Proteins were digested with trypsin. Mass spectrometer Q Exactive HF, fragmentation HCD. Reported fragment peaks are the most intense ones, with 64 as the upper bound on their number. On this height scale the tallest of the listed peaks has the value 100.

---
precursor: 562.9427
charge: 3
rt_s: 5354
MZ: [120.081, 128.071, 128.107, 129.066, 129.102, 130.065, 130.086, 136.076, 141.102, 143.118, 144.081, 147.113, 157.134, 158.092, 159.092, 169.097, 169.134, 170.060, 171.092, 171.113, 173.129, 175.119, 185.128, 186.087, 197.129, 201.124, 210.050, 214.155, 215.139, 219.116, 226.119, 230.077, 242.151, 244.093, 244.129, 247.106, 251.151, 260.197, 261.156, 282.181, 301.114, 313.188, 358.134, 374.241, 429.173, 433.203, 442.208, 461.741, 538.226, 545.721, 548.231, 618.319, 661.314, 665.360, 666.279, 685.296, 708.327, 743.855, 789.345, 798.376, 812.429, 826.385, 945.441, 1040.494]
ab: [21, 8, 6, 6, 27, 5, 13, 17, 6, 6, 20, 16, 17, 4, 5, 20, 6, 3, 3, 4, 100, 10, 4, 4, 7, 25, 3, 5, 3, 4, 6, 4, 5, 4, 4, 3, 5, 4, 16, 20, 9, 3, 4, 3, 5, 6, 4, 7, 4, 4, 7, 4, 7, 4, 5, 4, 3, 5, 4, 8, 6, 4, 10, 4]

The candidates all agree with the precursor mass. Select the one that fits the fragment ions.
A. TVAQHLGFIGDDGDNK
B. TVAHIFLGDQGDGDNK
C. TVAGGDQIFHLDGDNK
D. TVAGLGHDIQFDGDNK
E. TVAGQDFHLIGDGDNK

Candidate C, TVAGGDQIFHLDGDNK. The number of matched b and y ions is 7 for A, 7 for B, 10 for C, 7 for D and 7 for E.

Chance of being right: 99%
Ion assignments:
| m/z | ion |
|---|---|
| 120.081 | imm(F) |
| 129.066 | int. AG |
| 129.102 | y1-H2O |
| 130.086 | y1-NH3 |
| 143.118 | int. VA-CO |
| 147.113 | y1 |
| 171.113 | int. VA |
| 173.129 | a2 |
| 186.087 | int. AGG |
| 201.124 | b2 |
| 214.155 | int. QI-CO |
| 230.077 | int. DN |
| 242.151 | int. QI |
| 244.093 | int. DQ |
| 244.129 | y2-NH3 |
| 251.151 | int. HL |
| 261.156 | y2 |
| 301.114 | int. GDQ |
| 358.134 | int. GGDQ |
| 433.203 | y4 |
| 548.231 | y5 |
| 661.314 | y6 |
| 708.327 | y13++ |
| 743.855 | y14++ |
| 798.376 | y7 |
| 945.441 | y8 |